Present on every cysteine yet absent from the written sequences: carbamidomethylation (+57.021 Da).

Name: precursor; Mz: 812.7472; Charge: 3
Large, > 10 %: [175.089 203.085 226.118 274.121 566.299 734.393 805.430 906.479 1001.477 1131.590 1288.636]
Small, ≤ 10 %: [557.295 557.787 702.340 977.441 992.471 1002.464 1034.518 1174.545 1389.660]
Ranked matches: {"TATNSNLFANASIPQTAFNLGQR": 0.90}
Error: +0.2 ppm; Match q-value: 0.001; Protein match: DNA helicase II (uvrD, Q88C31); Protein positions: 662-684; Protein's organism: Pseudomonas putida; Measured neutral mass: 2435.220 Da
Peak identities: 1131.590: y10 | 566.299: y10(2+) | 906.479: y8 | 226.118: int PQ | 805.430: y7 | 734.393: y6 | 557.295: y10-18(2+) | 557.787: y10-17(2+) | 1174.545: b12-18 | 702.340: b7

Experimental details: The sample is from Pseudomonas putida KT2440. Experimental condition: strain: PaW85 (KT2440 isogenic); material: whole cells; genotype: rluA deletion; medium: M9 glucose + casamino acids; time: mid-log phase. The enzyme used for digestion was trypsin. Mass spectrometer: LTQ Orbitrap XL.